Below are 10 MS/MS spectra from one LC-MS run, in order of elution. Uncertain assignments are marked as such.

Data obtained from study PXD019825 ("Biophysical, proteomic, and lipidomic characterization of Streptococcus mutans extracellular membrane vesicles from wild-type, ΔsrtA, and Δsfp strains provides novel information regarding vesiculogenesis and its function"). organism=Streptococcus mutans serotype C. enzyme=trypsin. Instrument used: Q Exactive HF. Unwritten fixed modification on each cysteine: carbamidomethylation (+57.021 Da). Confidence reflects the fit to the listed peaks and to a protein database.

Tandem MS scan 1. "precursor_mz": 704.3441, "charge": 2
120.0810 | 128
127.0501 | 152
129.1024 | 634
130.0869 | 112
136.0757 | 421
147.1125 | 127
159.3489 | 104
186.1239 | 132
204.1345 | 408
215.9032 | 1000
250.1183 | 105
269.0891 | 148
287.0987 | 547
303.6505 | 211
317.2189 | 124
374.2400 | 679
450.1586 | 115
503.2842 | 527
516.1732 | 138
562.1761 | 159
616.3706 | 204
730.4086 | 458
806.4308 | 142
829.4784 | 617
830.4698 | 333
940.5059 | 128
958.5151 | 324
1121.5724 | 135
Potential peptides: no reliable match
Precursor neutral mass: 1406.674 Da

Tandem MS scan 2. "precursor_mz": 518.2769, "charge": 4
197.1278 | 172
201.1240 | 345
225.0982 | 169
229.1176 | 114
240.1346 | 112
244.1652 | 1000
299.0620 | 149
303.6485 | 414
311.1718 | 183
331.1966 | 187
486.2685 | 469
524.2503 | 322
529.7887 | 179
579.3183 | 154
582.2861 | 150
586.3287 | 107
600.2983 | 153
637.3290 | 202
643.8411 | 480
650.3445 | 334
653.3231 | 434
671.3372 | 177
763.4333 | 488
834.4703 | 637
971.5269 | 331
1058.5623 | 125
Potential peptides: unassigned
Precursor neutral mass: 2069.078 Da

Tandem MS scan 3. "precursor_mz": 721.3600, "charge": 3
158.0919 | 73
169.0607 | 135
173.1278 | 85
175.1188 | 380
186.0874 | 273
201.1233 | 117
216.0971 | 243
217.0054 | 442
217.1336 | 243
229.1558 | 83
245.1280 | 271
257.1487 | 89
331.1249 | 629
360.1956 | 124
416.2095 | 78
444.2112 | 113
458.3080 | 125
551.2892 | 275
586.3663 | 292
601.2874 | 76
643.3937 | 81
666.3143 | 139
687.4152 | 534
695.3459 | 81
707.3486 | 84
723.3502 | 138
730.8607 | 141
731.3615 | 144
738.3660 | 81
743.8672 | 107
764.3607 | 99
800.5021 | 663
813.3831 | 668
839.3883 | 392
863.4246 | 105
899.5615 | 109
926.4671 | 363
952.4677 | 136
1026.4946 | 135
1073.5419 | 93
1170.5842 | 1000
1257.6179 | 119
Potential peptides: not identified
Precursor neutral mass: 2161.058 Da

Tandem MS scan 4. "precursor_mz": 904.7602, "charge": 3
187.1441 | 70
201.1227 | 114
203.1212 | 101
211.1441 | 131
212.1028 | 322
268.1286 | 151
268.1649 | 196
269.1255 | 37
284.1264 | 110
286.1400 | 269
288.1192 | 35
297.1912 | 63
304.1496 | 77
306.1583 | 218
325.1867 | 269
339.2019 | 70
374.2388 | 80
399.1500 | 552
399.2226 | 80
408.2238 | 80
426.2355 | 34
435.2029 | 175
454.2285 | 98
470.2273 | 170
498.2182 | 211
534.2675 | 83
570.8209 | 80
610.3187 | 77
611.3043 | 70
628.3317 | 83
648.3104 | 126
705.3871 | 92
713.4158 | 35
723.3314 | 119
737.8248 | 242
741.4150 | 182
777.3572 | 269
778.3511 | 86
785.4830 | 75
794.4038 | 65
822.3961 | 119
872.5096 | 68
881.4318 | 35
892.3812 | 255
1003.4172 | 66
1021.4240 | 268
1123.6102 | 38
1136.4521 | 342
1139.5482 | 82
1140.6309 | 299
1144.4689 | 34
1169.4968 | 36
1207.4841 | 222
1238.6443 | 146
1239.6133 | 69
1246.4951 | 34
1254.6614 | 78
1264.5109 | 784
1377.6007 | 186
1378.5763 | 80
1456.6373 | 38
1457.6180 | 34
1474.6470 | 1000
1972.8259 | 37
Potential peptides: none found
Precursor neutral mass: 2711.259 Da

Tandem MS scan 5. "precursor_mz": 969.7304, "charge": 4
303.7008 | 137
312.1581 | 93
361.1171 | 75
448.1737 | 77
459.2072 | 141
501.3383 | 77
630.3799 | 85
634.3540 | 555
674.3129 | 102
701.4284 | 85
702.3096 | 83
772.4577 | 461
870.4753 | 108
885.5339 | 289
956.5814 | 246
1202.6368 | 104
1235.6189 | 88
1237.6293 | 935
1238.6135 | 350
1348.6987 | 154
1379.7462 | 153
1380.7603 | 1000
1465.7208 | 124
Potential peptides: not identified
Precursor neutral mass: 3874.892 Da

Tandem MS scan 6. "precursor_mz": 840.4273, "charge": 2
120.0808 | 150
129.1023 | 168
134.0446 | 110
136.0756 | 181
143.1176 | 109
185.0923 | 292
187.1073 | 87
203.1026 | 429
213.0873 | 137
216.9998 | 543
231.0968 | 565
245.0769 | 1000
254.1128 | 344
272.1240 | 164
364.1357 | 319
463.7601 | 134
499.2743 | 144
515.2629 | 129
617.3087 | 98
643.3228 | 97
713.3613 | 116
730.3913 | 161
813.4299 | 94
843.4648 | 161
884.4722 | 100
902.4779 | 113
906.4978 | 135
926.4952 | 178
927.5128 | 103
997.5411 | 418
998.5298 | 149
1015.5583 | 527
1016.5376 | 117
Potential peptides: no confident match
Precursor neutral mass: 1678.840 Da

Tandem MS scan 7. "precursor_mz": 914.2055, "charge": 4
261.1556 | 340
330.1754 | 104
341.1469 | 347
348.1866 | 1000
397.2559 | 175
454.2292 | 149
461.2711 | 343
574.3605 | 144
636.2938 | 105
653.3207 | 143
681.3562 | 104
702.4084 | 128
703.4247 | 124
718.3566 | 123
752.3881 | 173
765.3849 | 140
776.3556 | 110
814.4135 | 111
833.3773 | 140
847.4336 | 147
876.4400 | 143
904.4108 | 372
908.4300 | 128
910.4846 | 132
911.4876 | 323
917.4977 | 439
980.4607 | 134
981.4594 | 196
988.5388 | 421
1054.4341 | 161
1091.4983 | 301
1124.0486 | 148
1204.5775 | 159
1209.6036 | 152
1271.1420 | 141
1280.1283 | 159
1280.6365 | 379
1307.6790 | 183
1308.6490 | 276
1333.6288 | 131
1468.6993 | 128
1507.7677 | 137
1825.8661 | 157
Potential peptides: no reliable match
Precursor neutral mass: 3652.793 Da

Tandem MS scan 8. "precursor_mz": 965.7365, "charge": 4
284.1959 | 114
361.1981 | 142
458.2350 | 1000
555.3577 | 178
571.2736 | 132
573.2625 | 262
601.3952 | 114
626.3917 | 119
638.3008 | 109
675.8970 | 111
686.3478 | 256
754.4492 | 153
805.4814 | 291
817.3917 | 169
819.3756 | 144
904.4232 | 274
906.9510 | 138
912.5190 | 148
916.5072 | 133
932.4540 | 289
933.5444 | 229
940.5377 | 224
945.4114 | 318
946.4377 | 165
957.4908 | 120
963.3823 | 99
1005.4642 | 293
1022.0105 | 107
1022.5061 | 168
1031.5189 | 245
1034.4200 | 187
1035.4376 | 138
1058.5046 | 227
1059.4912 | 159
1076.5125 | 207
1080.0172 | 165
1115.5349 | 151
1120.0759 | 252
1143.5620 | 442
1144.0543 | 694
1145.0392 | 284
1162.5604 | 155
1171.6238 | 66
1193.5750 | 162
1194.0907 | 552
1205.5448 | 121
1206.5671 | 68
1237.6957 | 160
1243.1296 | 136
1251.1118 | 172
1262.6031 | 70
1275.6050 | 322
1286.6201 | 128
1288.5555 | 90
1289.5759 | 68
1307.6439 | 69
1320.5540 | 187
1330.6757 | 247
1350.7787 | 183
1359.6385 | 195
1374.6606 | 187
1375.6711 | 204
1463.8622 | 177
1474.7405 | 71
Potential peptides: no confident match
Precursor neutral mass: 3858.917 Da

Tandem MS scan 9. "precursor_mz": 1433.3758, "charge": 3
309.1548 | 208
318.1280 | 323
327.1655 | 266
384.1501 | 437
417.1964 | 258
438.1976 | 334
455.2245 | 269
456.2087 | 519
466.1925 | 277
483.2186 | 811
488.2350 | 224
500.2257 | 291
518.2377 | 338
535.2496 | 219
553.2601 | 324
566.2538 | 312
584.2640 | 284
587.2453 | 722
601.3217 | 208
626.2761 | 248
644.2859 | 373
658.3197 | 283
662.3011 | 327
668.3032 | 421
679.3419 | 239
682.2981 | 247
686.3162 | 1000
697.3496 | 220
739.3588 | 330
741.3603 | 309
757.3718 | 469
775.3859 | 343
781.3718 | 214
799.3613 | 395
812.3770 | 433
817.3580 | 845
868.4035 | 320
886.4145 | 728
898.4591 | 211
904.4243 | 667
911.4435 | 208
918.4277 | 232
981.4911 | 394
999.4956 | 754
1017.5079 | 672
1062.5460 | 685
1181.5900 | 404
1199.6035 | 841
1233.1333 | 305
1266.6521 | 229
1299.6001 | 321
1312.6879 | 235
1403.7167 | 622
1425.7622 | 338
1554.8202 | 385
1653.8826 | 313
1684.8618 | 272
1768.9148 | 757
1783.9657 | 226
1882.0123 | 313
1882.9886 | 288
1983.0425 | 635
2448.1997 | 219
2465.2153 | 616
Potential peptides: unidentified
Precursor neutral mass: 4297.106 Da

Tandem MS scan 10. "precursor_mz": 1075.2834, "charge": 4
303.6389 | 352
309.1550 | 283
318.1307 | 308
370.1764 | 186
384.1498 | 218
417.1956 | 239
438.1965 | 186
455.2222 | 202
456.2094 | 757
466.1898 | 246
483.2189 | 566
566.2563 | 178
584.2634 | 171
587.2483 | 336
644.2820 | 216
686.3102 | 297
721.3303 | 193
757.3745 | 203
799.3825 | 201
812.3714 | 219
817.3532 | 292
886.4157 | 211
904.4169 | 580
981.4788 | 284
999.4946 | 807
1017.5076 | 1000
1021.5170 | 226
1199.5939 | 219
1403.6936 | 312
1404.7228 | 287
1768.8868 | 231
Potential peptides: none found
Precursor neutral mass: 4297.104 Da